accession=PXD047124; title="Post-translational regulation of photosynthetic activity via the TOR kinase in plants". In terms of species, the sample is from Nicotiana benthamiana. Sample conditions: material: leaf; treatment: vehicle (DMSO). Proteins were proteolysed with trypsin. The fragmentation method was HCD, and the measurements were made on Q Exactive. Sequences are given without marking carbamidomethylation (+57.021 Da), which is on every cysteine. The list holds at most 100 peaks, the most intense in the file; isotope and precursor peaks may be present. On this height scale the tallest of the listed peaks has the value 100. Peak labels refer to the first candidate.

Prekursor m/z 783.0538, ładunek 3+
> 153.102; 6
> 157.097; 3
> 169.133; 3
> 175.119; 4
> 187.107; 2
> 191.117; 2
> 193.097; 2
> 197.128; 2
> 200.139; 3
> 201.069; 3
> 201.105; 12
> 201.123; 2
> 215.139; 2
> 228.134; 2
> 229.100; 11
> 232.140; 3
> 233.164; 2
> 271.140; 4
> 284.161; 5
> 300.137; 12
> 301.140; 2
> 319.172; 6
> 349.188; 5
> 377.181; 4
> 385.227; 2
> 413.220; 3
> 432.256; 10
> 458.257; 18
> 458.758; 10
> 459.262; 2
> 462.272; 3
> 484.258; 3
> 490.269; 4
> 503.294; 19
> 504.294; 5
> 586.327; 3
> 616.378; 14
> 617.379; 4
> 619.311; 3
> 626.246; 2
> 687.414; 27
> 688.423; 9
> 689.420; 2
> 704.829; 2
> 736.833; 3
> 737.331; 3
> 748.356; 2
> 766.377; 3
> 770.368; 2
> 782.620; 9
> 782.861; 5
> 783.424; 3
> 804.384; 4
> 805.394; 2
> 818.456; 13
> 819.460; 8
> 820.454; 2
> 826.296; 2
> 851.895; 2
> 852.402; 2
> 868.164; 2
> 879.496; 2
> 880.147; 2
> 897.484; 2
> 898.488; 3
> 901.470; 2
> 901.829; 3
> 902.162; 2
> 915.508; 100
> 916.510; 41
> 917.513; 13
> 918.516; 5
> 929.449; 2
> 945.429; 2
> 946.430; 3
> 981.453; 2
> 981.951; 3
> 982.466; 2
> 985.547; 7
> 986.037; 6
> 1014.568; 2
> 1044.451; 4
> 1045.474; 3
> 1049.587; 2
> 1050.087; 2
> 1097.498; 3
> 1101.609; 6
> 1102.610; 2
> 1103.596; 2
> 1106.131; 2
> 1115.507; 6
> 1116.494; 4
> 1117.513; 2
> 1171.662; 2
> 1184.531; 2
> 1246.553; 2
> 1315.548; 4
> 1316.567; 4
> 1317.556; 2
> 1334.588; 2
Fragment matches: y1 175.119, y2 232.140, y3 319.172, y4 432.256, y5 503.294, y6 616.378, y7 687.414, y8 818.456, y9 915.508, y9++ 458.257, y10 1014.568, y11 1101.609, b2 157.097, b4 377.181, b5 490.269, b6 619.311, b7 766.377, b8 929.449, b10 1115.507, b11 1246.553, y9-NH3 898.488, b10-H2O 1097.498, a4 349.188, a5 462.272, int VP-CO 169.133, int SV 187.107, int VP 197.128, int PM-CO 201.105, int LS 201.123, int PM 229.100, int SVP 284.161, int PMA 300.137, int PMAI 413.220, int PMAIA 484.258, int PMA iso1 301.140, y9++ iso1 458.758, y9++ iso2 459.262, y5 iso1 504.294, y6 iso1 617.379, y7 iso1 688.423, y7 iso2 689.420, y8 iso1 819.460, y9 iso1 916.510, y9 iso2 917.513, y9 iso3 918.516, y11 iso1 1102.610
Assignment: GVGYIEFYDAMSVPMAIALSGR
Chance of being right: 99%
Mods: none; Formula: C106H163N25O31S2; Explained intensity: 74%; Bonds covered: 18 of 21; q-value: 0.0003; Order taken from the database: G1-V2, G3-Y4, D9-A10